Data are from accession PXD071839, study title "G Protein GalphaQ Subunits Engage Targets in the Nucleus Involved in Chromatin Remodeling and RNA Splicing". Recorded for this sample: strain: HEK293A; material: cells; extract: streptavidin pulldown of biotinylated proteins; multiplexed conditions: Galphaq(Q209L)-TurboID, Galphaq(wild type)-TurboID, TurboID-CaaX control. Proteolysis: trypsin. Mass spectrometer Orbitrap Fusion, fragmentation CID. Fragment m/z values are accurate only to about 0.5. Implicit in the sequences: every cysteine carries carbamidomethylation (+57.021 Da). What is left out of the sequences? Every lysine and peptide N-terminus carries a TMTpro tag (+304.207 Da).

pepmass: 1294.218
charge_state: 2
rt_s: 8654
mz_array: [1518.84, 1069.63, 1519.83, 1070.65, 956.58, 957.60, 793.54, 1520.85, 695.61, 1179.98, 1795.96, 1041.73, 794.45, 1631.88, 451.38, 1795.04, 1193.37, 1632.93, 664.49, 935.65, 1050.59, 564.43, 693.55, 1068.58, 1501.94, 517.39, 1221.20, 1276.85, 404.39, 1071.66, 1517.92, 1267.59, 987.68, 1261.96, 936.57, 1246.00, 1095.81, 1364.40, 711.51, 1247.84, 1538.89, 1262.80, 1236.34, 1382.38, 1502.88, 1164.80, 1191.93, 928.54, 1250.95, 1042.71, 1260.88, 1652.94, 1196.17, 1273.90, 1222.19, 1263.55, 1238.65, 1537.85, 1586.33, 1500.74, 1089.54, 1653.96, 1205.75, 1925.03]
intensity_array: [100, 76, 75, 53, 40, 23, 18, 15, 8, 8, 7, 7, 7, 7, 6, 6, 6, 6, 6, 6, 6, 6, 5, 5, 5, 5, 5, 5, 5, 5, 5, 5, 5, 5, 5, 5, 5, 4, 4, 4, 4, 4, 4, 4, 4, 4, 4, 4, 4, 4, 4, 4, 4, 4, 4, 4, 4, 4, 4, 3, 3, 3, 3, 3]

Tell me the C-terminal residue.
Lysine (K)

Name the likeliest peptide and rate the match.
VLFEYIPQNEDELELK [very high, 99%]

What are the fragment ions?
| m/z | ion |
|---|---|
| 404.39 | b1 |
| 451.38 | y1 |
| 517.39 | b2 |
| 564.43 | y2 |
| 664.49 | b3 |
| 693.55 | y3 |
| 711.51 | y9(2+) |
| 793.54 | b4 |
| 794.45 | b4 13C |
| 928.54 | a5 |
| 935.65 | y5 |
| 956.58 | b5 |
| 957.60 | b5 13C |
| 1041.73 | a6 |
| 1050.59 | y6 |
| 1069.63 | b6 |
| 1070.65 | b6 13C |
| 1500.74 | y10-H2O |
| 1518.84 | y10 |
| 1519.83 | y10 13C |
| 1537.85 | b10 |
| 1538.89 | b10 13C |
| 1631.88 | y11 |
| 1632.93 | y11 13C |
| 1652.94 | b11 |
| 1653.96 | b11 13C |
| 1795.04 | y12 |
| 1795.96 | y12 13C |

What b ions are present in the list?
b1, b2, b3, b4, b5, b6, b10 and b11.

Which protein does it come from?
CD2-associated protein (CD2AP, Q9Y5K6), residues 115 to 130.

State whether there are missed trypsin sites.
None were missed.

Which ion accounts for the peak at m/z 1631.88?
m/z 1631.88 is labelled y11, which refers to the last 11 residues (IPQNEDELELK), charge 1+.